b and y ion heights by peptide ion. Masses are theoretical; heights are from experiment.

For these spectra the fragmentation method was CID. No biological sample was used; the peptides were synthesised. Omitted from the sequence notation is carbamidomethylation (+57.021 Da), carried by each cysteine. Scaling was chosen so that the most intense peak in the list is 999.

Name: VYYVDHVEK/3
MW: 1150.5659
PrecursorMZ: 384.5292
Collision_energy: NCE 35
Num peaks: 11
147.113 20 y1
263.139 130 b2
363.693 50 y6^2+
375.224 60 y3
426.202 20 b3
445.224 999 y7^2+
503.237 30 b8^2+
512.283 70 y4
526.756 230 y8^2+
627.310 40 y5
726.378 10 y6

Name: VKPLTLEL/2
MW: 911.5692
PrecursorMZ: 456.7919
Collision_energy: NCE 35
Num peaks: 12
132.102 20 y1
228.171 360 b2
261.145 40 y2
374.229 30 y3
391.245 90 b7^2+
438.307 90 b4
475.276 70 y4
539.355 40 b5
652.439 100 b6
685.413 999 y6
781.482 240 b7
813.508 20 y7

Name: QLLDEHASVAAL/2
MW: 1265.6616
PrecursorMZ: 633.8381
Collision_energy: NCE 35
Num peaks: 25
203.139 73 y2
242.150 31 b2
274.176 62 y3
355.234 31 b3
373.245 31 y4
447.719 10 b8^2+
460.277 21 y5
470.261 21 b4
497.254 42 b9^2+
513.267 42 y10^2+
531.314 21 y6
532.772 343 b10^2+
568.291 999 b11^2+
569.809 31 y11^2+
599.304 21 b5
668.373 21 y7
736.362 21 b6
797.415 62 y8
807.400 31 b7
894.432 52 b8
912.442 83 y9
993.500 177 b9
1025.526 125 y10
1064.537 166 b10
1135.574 31 b11

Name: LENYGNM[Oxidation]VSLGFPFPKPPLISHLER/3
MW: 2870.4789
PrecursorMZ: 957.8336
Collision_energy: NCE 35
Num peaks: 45
357.177 60 b3
417.246 10 y3
520.240 30 b4
531.309 200 y9^2+
554.305 20 y4
577.262 20 b5
595.356 20 y10^2+
641.337 50 y5
643.883 190 y11^2+
691.305 20 b6
717.417 50 y12^2+
754.421 40 y6
765.943 529 y13^2+
838.340 50 b7
839.477 280 y14^2+
867.505 110 y7
867.988 649 y15^2+
905.945 80 b16^2+
924.530 270 y16^2+
937.408 180 b8
964.557 20 y8
968.046 320 y17^2+
1002.998 30 b18^2+
1017.580 380 y18^2+
1024.440 50 b9
1059.540 30 b19^2+
1061.610 260 y9
1091.098 240 y19^2+
1116.082 30 b20^2+
1137.525 40 b10
1148.120 140 y20^2+
1159.598 20 b21^2+
1176.630 999 y21^2+
1189.705 30 y10
1194.546 20 b11
1228.128 20 b22^2+
1258.162 380 y22^2+
1284.670 30 b23^2+
1286.758 50 y11
1315.183 310 y23^2+
1341.614 50 b12
1379.705 10 y24^2+
1530.879 20 y13
1585.736 20 b14
1810.883 20 b16